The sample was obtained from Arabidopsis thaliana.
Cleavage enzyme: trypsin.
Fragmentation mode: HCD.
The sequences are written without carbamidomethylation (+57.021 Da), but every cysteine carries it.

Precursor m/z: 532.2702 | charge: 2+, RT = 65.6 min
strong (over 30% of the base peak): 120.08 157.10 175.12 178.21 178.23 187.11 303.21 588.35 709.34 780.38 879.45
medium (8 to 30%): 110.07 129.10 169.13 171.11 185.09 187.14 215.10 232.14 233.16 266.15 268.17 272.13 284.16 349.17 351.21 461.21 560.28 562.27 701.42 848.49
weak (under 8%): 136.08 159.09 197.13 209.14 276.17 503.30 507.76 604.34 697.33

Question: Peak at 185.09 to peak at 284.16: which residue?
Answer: Gap: 99.07 | Match: valine (V) | Residue mass: 99.07

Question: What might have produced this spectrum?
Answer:
1. SPVAFSWNR (confidence 99%)

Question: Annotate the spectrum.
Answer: 175.12 y1; 562.27 y4; 709.34 y5; 780.38 y6; 879.45 y7; 185.09 b2; 284.16 b3; 272.13 y2-17; 266.15 b3-18; 157.10 a2; 169.13 int PV-28; 171.11 int VA; 197.13 int PV; 268.17 int PVA; 120.08 imm F; 159.09 imm W

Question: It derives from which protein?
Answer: Subtilisin-like protease SBT1.8 (SBT1.8, Q9ZUF6), residues 745 to 753 (other genes whose proteins hold it: 4).

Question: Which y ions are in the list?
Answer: y1, y4, y5, y6 and y7.

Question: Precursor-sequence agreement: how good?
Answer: Expected m/z 532.2696; deviation +1.1 ppm.